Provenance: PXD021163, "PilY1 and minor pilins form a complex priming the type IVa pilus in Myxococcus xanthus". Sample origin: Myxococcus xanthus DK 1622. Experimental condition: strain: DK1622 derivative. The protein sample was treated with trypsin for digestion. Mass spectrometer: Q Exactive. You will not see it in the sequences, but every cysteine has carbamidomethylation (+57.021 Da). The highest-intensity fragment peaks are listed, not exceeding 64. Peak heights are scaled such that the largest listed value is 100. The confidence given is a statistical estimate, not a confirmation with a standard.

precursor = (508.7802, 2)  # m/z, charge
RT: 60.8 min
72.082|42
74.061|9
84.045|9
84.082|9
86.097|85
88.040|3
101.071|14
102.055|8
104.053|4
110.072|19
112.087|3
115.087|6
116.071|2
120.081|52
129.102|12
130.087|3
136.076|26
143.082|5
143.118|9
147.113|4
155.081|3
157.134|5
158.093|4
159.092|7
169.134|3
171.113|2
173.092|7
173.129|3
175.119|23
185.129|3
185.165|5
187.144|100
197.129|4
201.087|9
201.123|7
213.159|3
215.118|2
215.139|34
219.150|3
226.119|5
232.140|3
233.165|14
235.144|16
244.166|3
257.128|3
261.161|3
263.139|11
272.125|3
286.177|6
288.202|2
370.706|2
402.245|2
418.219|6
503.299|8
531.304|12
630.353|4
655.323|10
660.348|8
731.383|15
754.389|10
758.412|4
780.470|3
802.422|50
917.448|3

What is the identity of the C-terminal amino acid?
R = arginine.

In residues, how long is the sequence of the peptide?
The peptide is 9 residues long.

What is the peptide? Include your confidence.
TLAAELGWR
Confidence: 0.99

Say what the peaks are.
187.144 (a2) | 86.097 (imm(L/I)) | 802.422 (y7) | 215.139 (b2) | 175.119 (y1) | 731.383 (y6) | 531.304 (y4) | 201.087 (AE internal) | 74.061 (a1) | 143.118 (LG-CO internal) | 84.045 (imm(E-H2O)) | 102.055 (imm(E)) | 660.348 (y5) | 173.092 (AE-CO internal) | 159.092 (imm(W)) | 115.087 (AA-CO internal) | 286.177 (b3) | 418.219 (y3) | 143.082 (AA internal) | 157.134 (LA-CO internal) | 158.093 (y1-NH3) | 197.129 (b2-H2O) | 112.087 (imm(R-NH3)) | 185.129 (LA internal) | 272.125 (AAE internal) | 171.113 (LG internal)